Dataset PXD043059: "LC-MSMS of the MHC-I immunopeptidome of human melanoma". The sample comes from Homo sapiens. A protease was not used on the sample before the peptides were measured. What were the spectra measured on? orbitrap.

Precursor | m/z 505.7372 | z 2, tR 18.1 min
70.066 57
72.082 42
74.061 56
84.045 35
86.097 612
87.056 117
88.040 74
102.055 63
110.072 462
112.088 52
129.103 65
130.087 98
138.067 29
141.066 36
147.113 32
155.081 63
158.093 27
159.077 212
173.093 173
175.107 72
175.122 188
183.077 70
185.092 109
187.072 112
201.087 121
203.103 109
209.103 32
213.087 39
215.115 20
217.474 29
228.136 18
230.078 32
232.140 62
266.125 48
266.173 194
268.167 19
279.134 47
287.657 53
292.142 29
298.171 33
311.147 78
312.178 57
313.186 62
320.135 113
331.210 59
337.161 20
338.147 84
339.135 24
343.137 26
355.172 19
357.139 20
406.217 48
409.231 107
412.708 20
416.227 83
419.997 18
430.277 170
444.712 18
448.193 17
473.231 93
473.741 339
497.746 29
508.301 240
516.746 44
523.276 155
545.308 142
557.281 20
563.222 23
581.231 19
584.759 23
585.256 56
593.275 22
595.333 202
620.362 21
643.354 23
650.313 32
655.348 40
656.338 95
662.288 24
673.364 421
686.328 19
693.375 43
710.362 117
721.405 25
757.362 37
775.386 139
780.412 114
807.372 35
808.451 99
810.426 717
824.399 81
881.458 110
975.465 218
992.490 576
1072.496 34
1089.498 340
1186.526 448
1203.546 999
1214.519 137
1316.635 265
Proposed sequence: DANDSPVHR, 99%
Mods: none | Molecular formula: C40H63N15O16 | Precursor mass error: +2.1 ppm | Explained intensity: 19% | From protein: Unconventional myosin-IXb (MYO9B, Q13459) | Location: 79-87 | Organism: Homo sapiens | Measured neutral mass: 1009.460 Da | Order taken from the database: D1-A2, P6-V7
Fragment assignments: 175.122 y1, 312.178 y2, 508.301 y4, 595.333 y5, 298.171 y5^2+, 710.362 y6, 824.399 y7, 412.708 y7^2+, 187.072 b2, 158.093 y1-NH3, 807.372 y7-NH3, 88.040 a1, 159.077 a2, 70.066 imm(P), 72.082 imm(V), 87.056 imm(N), 110.072 imm(H), 112.088 imm(R-NH3)
Probable second peptide in the scan: EAHQDVVGR (2+), giving 201.087 b2, 232.140 y2, 331.210 y3, 338.147 b3, 430.277 y4, 545.308 y5, 581.231 b5, 673.364 y6, 810.426 y7, 881.458 y8